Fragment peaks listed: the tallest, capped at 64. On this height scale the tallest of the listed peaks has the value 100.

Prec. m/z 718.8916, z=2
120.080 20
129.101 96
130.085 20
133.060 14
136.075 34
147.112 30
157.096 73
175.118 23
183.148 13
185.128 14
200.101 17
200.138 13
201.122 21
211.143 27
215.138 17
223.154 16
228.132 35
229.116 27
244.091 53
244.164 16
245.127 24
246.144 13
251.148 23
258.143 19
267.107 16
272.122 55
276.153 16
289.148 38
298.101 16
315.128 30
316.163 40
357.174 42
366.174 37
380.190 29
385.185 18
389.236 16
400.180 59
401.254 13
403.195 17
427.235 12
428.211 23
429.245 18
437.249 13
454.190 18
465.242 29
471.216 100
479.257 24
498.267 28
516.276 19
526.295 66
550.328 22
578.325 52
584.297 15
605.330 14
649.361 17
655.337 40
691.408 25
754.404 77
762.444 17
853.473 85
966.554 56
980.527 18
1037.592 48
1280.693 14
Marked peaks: y(1) +K at 147.112, y(2) +E at 276.153, y(3) +I at 389.236, y(4) +H at 526.295, y(5) +E at 655.337, y(6) +V at 754.404, y(7) +V at 853.473, y(7) 2+ at 427.235, y(8) +L at 966.554, y(9) +A at 1037.592, b(1) +(+43.01)-L at 157.096, b(2) +D at 272.122, b(3) +Q at 400.180, b(4) +A at 471.216, b(5) +L at 584.297, y(1)-NH3 at 130.085, y(2)-H2O at 258.143, b(4)-NH3 at 454.190, a(1) at 129.101, internal AL at 185.128, internal QA at 200.101, internal VE-CO at 201.122, internal HI-CO at 223.154, internal VE at 229.116, internal DQ at 244.091, internal HI at 251.148, internal EH at 267.107, internal DQA at 315.128, internal VEH at 366.174, internal EHI at 380.190, internal DQAL at 428.211, internal VVEH at 465.242, internal VEHI at 479.257
Ranked matches:
- (+43.01)-LDQALVVEHIEK, probability 0.99
PTMs: carbamylation on the N-terminus; Error: +1.1 ppm; Bond coverage: 11 of 11; Organism: Homo sapiens; Precursor neutral mass: 1435.769 Da; Residues the ladder does not order: none

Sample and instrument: Sample source (organism): Homo sapiens. The sample: clinical group: histologically normal; time: adult; material: monocytes; extract: basic reversed-phase peptide fractionation; method: basic reversed-phase fractionation, LTQ Orbitrap Elite; fraction: 03. Protease for the digest: trypsin. MS/MS fragmentation: HCD.